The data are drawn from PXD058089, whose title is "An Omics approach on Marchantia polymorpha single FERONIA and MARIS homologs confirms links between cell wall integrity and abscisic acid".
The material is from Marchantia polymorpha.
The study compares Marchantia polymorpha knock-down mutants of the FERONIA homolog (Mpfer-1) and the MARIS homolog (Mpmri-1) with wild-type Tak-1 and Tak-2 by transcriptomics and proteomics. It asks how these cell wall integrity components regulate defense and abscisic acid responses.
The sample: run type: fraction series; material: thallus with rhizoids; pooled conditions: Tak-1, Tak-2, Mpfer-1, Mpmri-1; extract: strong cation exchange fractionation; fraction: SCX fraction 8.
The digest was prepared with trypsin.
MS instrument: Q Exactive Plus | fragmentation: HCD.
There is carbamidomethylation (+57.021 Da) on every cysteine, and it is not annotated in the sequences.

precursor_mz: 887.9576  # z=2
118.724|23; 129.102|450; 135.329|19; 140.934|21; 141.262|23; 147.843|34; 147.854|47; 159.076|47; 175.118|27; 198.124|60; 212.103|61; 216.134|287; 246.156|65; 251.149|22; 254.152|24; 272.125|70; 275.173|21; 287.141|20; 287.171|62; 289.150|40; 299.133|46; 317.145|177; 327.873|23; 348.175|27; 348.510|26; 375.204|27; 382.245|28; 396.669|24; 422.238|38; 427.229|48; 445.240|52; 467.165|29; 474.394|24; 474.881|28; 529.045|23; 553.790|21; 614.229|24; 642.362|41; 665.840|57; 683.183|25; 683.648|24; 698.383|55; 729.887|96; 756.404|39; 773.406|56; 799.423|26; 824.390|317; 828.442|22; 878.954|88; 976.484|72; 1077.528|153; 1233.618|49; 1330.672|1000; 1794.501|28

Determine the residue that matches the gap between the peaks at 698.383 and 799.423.
The peaks are 101.040 apart, matching threonine (T) with residue mass 101.048.

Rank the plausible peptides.
1. GTASKPGVTGYNPAVEAR [99%]

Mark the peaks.
159.076 (b2); 175.118 (y1); 198.124 (SK-18 internal); 212.103 (b3-18); 216.134 (SK internal); 246.156 (y2); 287.171 (ASK internal); 289.150 (a4); 299.133 (b4-18); 317.145 (b4); 382.245 (KPGV internal); 427.229 (b5-18); 445.240 (b5); 642.362 (y6); 665.840 (y13^2); 698.383 (b8); 729.887 (y14^2); 756.404 (y7); 773.406 (y15^2); 799.423 (b9); 878.954 (precursor-18^2); 976.484 (y9); 1077.528 (y10); 1233.618 (y12); 1330.672 (y13)

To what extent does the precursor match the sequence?
Error in ppm: -0.2 (calculated m/z 887.9578).

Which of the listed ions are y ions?
y1, y2, y6, y7, y9, y10, y12, y13, y14 and y15.

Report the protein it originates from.
YchJ-like middle NTF2-like domain-containing protein (AXG93_154s2140, A0A176VIF4), residues 254 to 271.